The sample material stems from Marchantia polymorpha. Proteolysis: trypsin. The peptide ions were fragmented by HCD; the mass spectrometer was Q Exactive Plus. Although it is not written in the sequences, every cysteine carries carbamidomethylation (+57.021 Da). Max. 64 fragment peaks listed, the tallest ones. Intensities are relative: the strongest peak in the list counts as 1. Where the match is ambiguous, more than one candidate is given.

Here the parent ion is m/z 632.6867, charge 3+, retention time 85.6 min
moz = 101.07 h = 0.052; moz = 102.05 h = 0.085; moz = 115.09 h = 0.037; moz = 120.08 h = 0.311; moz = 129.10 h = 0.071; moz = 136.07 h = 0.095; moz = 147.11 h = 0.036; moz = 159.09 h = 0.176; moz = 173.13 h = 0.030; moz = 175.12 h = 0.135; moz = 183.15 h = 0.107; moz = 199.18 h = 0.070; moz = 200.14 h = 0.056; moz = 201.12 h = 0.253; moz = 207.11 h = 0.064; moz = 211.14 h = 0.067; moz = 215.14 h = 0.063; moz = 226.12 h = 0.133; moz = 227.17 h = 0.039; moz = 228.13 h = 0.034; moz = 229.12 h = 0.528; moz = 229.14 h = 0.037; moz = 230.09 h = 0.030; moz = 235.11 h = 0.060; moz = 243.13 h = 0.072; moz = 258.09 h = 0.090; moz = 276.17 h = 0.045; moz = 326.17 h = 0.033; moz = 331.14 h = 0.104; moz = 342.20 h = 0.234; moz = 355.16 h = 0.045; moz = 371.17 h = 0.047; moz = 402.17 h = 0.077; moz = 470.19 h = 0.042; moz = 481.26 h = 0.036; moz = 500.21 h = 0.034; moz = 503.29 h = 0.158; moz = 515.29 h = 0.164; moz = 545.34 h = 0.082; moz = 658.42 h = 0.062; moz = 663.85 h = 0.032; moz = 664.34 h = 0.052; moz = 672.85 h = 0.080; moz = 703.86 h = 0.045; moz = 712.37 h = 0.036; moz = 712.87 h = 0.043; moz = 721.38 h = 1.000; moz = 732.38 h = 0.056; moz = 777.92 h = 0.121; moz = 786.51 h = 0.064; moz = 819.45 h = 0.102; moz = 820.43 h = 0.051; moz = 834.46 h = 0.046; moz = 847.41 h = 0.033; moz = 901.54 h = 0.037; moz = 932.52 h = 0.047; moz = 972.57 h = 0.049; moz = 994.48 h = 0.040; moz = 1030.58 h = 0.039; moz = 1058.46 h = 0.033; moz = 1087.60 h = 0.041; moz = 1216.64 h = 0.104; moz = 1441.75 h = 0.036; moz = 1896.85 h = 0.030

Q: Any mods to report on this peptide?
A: No, none.

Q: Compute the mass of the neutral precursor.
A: 1895.038 Da, where the mass equals 3 times (m/z − 1.00728).

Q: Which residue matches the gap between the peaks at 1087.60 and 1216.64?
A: The spacing of 129.04 matches glutamate (E), whose residue mass is 129.04.

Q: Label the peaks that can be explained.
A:
101.07: immonium Q
102.05: immonium E
175.12: y1
183.15: int LP-CO
199.18: int LL-CO
201.12: a2
211.14: int LP
215.14: int EL-CO
226.12: int PQ
227.17: int LL
229.12: b2
229.14: y4-NH3 2+
243.13: int EL
342.20: b3
355.16: int PQE
470.19: int PQED
545.34: y5
658.42: y6
663.85: y12-H2O 2+
664.34: y12-NH3 2+
672.85: y12 2+
712.37: y13-H2O 2+
712.87: y13-NH3 2+
721.38: y13 2+
777.92: y14 2+
786.51: y7
834.46: y15 2+
901.54: y8
972.57: y9
1087.60: y10
1216.64: y11
1441.75: y13

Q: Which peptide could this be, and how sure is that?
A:
* VELLPQEDADKIASVLR (99%)